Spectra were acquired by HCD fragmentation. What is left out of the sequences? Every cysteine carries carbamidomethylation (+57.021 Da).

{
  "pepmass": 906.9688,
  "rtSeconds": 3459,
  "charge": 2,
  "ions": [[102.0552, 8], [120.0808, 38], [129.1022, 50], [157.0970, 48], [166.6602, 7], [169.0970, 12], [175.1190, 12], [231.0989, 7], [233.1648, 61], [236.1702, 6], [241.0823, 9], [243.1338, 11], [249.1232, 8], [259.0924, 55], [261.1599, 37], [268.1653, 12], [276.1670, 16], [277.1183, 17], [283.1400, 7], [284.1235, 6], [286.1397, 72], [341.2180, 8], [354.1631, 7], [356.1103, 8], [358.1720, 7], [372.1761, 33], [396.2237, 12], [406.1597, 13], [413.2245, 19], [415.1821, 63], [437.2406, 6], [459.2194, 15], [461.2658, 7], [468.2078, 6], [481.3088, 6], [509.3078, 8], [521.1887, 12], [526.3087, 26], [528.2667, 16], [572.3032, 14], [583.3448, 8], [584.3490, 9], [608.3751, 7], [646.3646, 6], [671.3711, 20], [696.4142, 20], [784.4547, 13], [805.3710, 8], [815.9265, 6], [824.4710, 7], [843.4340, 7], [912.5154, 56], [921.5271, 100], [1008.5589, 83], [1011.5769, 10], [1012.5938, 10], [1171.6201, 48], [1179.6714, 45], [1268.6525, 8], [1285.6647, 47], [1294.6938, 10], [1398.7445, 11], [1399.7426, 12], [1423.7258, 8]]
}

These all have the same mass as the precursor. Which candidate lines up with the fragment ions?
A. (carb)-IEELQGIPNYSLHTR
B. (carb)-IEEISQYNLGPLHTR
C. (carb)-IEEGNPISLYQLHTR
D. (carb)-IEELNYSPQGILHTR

D.

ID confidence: almost certain
Assignments: 921.5271 is y8 | 1008.5589 is y9 | 286.1397 is b2 | 415.1821 is b3 | 259.0924 is internal-EE | 129.1022 is a1 | 1171.6201 is y10 | 157.0970 is b1 | 1285.6647 is y11 | 372.1761 is internal-EEL | 526.3087 is y4 | 696.4142 is y6 | 413.2245 is y3 | 528.2667 is b4 | 276.1670 is y2 | 175.1190 is y1 | 396.2237 is internal-PQGI | 1399.7426 is y12 M+1 | 1398.7445 is y12 | 243.1338 is internal-EL | 241.0823 is internal-EE-H2O | 509.3078 is internal-PQGIL | 805.3710 is b6 | 102.0552 is immonium E | 461.2658 is y8 2+ | 231.0989 is internal-EE-CO | 824.4710 is y7 | 354.1631 is internal-EEL-H2O | 283.1400 is internal-PQG | 646.3646 is internal-PQGILH